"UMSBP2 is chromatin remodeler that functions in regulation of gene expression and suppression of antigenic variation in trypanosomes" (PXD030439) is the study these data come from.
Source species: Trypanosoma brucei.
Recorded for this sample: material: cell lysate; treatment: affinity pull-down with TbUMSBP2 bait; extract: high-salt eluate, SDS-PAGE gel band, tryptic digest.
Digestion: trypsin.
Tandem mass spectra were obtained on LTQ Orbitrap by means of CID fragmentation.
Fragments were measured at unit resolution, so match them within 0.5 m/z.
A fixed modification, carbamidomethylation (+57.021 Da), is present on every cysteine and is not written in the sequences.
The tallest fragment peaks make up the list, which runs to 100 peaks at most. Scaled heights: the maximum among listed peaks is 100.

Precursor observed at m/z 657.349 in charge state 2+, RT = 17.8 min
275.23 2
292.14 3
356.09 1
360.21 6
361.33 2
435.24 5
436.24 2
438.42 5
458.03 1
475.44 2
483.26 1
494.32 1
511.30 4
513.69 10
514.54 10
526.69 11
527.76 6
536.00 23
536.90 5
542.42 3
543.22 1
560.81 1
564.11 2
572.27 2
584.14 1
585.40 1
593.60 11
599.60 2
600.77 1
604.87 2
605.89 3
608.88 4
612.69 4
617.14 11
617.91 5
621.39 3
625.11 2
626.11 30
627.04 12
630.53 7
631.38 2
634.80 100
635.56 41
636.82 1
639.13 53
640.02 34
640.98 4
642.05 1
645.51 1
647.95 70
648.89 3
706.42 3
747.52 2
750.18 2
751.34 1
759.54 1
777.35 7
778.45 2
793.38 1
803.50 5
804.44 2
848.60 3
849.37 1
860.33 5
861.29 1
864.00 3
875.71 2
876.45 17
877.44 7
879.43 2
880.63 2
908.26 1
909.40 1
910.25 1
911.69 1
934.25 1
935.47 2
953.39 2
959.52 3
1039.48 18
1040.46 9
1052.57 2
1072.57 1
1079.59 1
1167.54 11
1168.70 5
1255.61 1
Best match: RYDEAAAVYKK
Posterior probability: 0.99
Also possible: none close
Mods: none; Explained intensity: 27%; Cleavages seen: 6 of 10; Taxon: Trypanosoma brucei; Stretches of unproven order: R1-D3, E4-A6
Explained peaks: 275.23 (y2), 292.14 (a2), 435.24 (b3), 436.24 (b3 iso1), 617.14 (b5-H2O), 647.95 (precursor-H2O++), 706.42 (b6), 777.35 (b7), 778.45 (b7 iso1), 876.45 (b8), 877.44 (b8 iso1), 879.43 (y8), 1039.48 (b9), 1040.46 (b9 iso1), 1167.54 (b10), 1168.70 (b10 iso1)